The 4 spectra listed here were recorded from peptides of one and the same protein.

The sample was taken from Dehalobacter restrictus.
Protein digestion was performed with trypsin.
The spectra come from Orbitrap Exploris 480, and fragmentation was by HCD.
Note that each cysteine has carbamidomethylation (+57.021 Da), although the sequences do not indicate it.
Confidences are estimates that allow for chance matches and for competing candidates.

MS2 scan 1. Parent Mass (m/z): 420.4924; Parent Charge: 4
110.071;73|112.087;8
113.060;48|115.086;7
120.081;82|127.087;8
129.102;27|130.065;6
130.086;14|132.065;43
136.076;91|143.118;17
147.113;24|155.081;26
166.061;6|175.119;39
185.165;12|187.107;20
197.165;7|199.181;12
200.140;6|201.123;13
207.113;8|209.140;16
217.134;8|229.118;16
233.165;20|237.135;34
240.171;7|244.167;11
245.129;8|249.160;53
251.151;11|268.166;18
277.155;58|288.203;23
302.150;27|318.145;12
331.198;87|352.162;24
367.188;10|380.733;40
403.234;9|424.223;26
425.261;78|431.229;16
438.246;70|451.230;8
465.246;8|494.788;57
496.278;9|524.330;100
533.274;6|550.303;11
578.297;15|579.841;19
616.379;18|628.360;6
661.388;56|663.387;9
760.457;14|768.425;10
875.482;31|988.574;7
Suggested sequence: YLFPGLIDVHVHLR - confident, 99%
Fragment annotation: y1 (175.119) | y2 (288.203) | y3 (425.261) | y4 (524.330) | y5 (661.388) | y5(2+) (331.198) | y6 (760.457) | y6(2+) (380.733) | y7 (875.482) | y7(2+) (438.246) | y8 (988.574) | y8(2+) (494.788) | y10(2+) (579.841) | b2 (277.155) | b3 (424.223) | b5 (578.297) | a2 (249.160) | a5 (550.303) | internal PG-CO (127.087) | internal PG (155.081) | internal ID-CO (201.123) | internal VH-CO (209.140) | internal FP-CO (217.134) | internal ID (229.118) | internal VH (237.135) | internal FP (245.129) | internal HL (251.151) | internal PGL (268.166) | internal FPG (302.150) | internal DVH (352.162) | internal DVHV (451.230) | internal IDVH (465.246) | internal PGLID (496.278) | Imm-H (110.071) | Imm-R-NH3 (112.087) | Imm-F (120.081) | Imm-Y (136.076)

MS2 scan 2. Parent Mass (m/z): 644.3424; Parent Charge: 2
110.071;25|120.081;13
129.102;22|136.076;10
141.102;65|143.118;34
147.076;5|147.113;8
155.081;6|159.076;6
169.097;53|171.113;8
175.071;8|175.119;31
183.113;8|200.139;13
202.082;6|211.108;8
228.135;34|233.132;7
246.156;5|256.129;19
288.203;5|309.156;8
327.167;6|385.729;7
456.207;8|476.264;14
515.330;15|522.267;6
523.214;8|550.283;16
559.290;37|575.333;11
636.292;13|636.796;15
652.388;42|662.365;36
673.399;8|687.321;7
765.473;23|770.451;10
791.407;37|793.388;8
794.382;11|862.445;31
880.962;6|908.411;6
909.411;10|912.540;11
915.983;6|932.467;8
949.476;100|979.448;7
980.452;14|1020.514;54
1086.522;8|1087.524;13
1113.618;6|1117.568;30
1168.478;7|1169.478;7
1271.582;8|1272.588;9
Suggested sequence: GIPASAESVMVAR - confident, 99%
Fragment annotation: y1 (175.119) | y2 (246.156) | y4 (476.264) | y5 (575.333) | y6 (662.365) | y7 (791.407) | y8 (862.445) | y9 (949.476) | y10 (1020.514) | y11 (1117.568) | y11(2+) (559.290) | b2 (171.113) | y11-H2O(2+) (550.283) | a2 (143.118) | internal PA-CO (141.102) | internal AS (159.076) | internal PA (169.097) | internal PAS (256.129) | internal PASA (327.167) | internal PASAE (456.207)

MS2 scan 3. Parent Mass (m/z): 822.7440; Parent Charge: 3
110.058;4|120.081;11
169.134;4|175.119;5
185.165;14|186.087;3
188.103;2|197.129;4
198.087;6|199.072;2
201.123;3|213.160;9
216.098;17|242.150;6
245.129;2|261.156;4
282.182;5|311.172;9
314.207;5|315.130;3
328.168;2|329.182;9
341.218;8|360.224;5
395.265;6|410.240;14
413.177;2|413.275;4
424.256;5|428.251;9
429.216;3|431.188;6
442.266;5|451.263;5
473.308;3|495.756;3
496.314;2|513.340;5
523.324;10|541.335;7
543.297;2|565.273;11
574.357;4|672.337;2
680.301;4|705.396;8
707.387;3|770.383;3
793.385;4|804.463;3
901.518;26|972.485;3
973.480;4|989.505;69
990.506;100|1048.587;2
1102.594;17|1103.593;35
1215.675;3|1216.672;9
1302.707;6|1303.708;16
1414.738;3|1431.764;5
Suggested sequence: SQNTPFLGQEMQGFPVMTIVGGK - confident, 99%
Fragment annotation: y3 (261.156) | y4 (360.224) | y5 (473.308) | y6 (574.357) | y7 (705.396) | y8 (804.463) | y9 (901.518) | y9(2+) (451.263) | y10 (1048.587) | b2 (216.098) | b4 (431.188) | b9 (973.480) | b2-H2O (198.087) | b2-NH3 (199.072) | b4-H2O (413.177) | b7-H2O (770.383) | a2 (188.103) | internal TIV (314.207) | internal GQE (315.130) | internal PVM (328.168) | internal PVMT (429.216) | internal PFLGQ (543.297) | internal PFLGQE (672.337) | Imm-F (120.081)
Likely interfering peptide: VIQSLLPVLDNFER (2+), giving y1 (175.119) | b2 (213.160) | b3 (341.218) | b4 (428.251) | b5 (541.335) | y4 (565.273) | y5 (680.301) | y6 (793.385) | y8 (989.505) | y9 (1102.594) | y10 (1215.675) | y11 (1302.707)

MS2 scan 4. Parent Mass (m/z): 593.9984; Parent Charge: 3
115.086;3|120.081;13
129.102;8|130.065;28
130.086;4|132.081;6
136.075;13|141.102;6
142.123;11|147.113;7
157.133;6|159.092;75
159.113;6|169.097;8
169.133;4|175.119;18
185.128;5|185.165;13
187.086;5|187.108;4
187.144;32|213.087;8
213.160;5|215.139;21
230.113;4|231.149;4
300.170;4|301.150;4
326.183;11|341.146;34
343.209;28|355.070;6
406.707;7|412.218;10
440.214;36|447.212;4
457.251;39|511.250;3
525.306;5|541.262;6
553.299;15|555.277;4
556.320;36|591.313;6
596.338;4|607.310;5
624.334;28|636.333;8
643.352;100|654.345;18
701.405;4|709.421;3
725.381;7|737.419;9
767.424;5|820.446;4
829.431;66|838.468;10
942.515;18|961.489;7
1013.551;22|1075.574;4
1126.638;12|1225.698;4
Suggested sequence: ITPDQVIALWSVNPAR - confident, 99%
Fragment annotation: y1 (175.119) | y3 (343.209) | y4 (457.251) | y5 (556.320) | y6 (643.352) | y7 (829.431) | y8 (942.515) | y9 (1013.551) | y10 (1126.638) | y11 (1225.698) | b2 (215.139) | b5 (555.277) | b6 (654.345) | b7 (767.424) | b8 (838.468) | y3-NH3 (326.183) | y7-NH3(2+) (406.707) | b6-H2O (636.333) | a2 (187.144) | internal PA-CO (141.102) | internal IA-CO (157.133) | internal SV-CO (159.113) | internal PA (169.097) | internal IA (185.128) | internal VI-CO (185.165) | internal SV (187.108) | internal PD (213.087) | internal VI (213.160) | internal LW (300.170) | internal SVN (301.150) | internal PDQ (341.146) | internal PDQV (440.214) | internal PDQVI (553.299) | internal PDQVIA (624.334) | Imm-W (159.092)

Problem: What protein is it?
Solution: Dihydroorotase (pyrC, A0A857DKP7).

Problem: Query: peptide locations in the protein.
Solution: YLFPGLIDVHVHLR (62-75), GIPASAESVMVAR (215-227), ITPDQVIALWSVNPAR (356-371), SQNTPFLGQEMQGFPVMTIVGGK (408-430).

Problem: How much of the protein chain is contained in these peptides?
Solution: 66 of 445 residues (15%).